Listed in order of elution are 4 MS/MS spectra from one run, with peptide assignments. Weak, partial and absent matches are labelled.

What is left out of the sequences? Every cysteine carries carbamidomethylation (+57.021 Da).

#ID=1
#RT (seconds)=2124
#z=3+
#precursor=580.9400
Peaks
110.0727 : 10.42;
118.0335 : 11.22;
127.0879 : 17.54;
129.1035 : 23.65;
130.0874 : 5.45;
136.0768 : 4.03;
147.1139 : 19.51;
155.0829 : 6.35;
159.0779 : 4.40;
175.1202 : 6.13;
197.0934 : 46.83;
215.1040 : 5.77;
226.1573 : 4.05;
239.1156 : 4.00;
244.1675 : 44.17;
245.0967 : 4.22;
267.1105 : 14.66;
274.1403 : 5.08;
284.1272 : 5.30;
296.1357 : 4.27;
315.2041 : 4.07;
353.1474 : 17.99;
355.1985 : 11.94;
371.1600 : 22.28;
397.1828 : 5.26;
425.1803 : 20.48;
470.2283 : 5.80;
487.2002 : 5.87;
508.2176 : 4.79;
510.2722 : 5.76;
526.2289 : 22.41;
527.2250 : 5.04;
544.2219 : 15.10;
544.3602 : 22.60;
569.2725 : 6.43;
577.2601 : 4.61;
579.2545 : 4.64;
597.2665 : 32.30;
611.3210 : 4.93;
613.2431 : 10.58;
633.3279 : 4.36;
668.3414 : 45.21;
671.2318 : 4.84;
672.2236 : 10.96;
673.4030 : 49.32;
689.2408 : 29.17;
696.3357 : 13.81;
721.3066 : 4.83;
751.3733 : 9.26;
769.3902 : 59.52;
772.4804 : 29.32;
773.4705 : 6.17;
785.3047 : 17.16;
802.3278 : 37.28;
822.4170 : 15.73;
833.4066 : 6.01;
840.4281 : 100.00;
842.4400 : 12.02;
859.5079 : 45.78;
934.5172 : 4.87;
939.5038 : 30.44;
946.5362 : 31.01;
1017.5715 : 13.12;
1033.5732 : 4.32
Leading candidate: GPMN[Deamidated]QCLVATGTHEPK
Confidence in the match: about even
Also possible: GPMNQ[Deamidated]CLVATGTHEPK (about even)
Ions assigned (best match): {"y1": 147.11, "y2": 244.17, "y4": 510.27, "y5": 611.32, "y6": 668.34, "y7": 769.39, "y8": 840.43, "y9": 939.50, "b2": 155.08, "b6": 689.24, "b7": 802.33, "y1-H2O": 129.10, "y1-NH3": 130.09, "y2-H2O": 226.16, "y3-H2O": 355.20, "y7-H2O": 751.37, "y8-H2O": 822.42, "b6-H2O": 671.23, "b6-NH3": 672.22, "b7-NH3": 785.30, "a2": 127.09, "int. TG": 159.08, "int. TH": 239.12, "int. HE": 267.11, "int. GTH": 296.14, "int. GTHE": 425.18, "immonium H": 110.07}

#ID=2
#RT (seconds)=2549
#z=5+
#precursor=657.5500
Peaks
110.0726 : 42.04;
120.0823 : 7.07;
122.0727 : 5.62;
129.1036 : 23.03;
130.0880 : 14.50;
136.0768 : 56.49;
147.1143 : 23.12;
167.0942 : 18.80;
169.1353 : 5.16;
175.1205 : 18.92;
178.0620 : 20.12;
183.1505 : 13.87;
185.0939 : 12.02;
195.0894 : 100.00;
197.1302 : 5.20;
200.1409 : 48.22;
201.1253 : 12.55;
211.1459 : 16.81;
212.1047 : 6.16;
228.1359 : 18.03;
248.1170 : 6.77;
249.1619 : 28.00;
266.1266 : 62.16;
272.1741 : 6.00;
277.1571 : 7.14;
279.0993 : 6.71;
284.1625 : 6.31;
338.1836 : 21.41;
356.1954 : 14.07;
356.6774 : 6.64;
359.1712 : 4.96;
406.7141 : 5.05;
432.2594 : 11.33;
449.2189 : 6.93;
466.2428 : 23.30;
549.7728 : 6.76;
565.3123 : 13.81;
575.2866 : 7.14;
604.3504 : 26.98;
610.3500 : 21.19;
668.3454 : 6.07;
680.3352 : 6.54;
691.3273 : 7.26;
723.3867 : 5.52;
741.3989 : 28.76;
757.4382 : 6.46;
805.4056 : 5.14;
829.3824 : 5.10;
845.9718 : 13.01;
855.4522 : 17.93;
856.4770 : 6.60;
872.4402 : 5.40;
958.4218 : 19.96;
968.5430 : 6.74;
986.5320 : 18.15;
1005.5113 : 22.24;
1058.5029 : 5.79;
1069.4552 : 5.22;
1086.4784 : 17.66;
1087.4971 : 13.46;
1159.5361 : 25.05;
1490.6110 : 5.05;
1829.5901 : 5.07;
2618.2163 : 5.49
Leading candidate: GHAPVEQQHITHKEPLVANDILNHPNFVK with an M+1 precursor
Confidence in the match: more likely than not
Also possible: GHAPVEQ[Deamidated]QHITHKEPLVANDILNHPNFVK (less likely)
Ions assigned (best match): {"y1": 147.11, "y3++": 197.13, "y5": 604.35, "y7": 855.45, "y8": 968.54, "y15++": 845.97, "b2": 195.09, "b3": 266.13, "b12++": 668.35, "y1-H2O": 129.10, "y1-NH3": 130.09, "b3-H2O": 248.12, "b13-H2O++": 723.39, "a2": 167.09, "immonium H": 110.07, "immonium F": 120.08}

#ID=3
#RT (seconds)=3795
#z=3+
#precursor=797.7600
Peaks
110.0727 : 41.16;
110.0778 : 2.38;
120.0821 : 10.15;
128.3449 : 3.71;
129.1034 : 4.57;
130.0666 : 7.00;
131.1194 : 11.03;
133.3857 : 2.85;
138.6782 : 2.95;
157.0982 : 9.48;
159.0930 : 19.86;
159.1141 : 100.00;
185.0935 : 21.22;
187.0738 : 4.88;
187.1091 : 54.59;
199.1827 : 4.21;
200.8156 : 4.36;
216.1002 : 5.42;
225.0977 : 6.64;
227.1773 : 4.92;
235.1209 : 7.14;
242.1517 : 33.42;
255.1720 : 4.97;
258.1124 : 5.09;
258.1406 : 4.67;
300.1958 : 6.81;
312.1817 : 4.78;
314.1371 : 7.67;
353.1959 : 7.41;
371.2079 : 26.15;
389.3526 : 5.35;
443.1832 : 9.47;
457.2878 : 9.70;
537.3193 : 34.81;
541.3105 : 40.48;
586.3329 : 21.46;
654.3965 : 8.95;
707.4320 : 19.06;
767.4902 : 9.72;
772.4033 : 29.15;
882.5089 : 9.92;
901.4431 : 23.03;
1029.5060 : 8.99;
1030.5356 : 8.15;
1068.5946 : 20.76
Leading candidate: SVLQNTFPHANIWDILGIHSK with an M+1 precursor
Confidence in the match: highly likely
Theoretical neutral mass: 2389.2543 Da; Share of listed intensity explained: 65%
Ions assigned: {"y3": 371.21, "y5": 541.31, "y6": 654.40, "y7": 767.49, "y8": 882.51, "y9": 1068.59, "b2": 187.11, "b3": 300.20, "y1-H2O": 129.10, "y3-H2O": 353.20, "b7-H2O": 772.40, "a2": 159.11, "int. IL-CO": 199.18, "int. NT": 216.10, "int. IL": 227.18, "int. PH": 235.12, "int. LQ": 242.15, "immonium H": 110.07, "immonium F": 120.08, "immonium W": 159.09}

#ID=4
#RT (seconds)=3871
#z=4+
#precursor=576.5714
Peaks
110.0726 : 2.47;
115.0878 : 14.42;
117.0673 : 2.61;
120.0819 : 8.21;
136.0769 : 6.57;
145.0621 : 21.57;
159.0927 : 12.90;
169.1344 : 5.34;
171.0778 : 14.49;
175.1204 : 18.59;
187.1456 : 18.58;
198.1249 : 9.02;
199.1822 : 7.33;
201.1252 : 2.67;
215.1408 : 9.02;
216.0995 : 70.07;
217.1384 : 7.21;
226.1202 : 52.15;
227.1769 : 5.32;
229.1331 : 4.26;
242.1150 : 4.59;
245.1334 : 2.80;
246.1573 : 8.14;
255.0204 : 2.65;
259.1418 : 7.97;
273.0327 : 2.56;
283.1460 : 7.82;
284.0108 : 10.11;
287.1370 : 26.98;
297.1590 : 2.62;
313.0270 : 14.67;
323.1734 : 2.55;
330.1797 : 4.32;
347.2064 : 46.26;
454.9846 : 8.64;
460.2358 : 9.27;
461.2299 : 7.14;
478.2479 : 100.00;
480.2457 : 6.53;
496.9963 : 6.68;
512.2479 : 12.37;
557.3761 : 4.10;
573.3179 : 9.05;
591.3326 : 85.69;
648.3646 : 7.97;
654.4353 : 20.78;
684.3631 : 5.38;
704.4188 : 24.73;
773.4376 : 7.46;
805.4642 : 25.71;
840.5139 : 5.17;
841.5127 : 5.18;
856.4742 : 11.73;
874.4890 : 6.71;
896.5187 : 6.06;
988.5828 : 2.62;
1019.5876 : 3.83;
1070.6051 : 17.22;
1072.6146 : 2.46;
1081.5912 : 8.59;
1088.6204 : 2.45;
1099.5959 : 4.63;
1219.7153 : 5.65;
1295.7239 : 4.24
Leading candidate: SGAAPQPGPAHLSLTITLLMTAR
Confidence in the match: almost certain
Theoretical neutral mass: 2302.2467 Da; Mass error: +4.2 ppm; Share of listed intensity explained: 71%
Ions assigned: {"y1": 175.12, "y2": 246.16, "y3": 347.21, "y4": 478.25, "y5": 591.33, "y6": 704.42, "y7": 805.46, "y11": 1219.72, "y17++": 896.52, "b2": 145.06, "b3": 216.10, "b4": 287.14, "b6": 512.25, "y2-NH3": 229.13, "y3-NH3": 330.18, "y4-H2O": 460.24, "y5-H2O": 573.32, "b15-H2O++": 684.36, "a2": 117.07, "a4": 259.14, "int. LT-CO": 187.15, "int. PQ-CO": 198.12, "int. LL-CO": 199.18, "int. LS": 201.13, "int. LT": 215.14, "int. LM-CO": 217.14, "int. PQ": 226.12, "int. LL": 227.18, "int. LM": 245.13, "int. APQ": 297.16, "int. PQP": 323.17, "immonium H": 110.07}

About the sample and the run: Sampled organism(s): Homo sapiens. The peptides come from proteins digested with trypsin. Fragment ions were generated by HCD.